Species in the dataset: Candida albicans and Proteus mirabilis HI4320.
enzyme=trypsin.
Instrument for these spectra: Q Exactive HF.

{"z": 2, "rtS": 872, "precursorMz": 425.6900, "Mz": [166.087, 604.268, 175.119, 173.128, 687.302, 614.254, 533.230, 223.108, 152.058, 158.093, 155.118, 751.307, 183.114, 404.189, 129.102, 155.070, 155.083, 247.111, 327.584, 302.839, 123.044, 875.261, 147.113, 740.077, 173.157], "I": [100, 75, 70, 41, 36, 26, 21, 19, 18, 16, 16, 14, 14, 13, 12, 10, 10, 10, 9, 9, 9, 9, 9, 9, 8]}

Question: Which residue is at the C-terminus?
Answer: That is arginine (R).

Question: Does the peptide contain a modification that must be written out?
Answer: Yes. Modification list: oxidation on M2.

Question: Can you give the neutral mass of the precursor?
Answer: 849.365 Da = 2 × (m/z − 1.00728).

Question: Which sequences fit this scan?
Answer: VM[Oxidation]AENDR
Probability correct: 99%
Competing matches: nothing close

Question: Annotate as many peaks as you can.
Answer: y1-NH3 (158.09); y1 (175.12); b2-CH4SO (183.11); b2 (247.11); y3 (404.19); y4 (533.23); y5 (604.27); y6-CH4SO (687.30); y6 (751.31)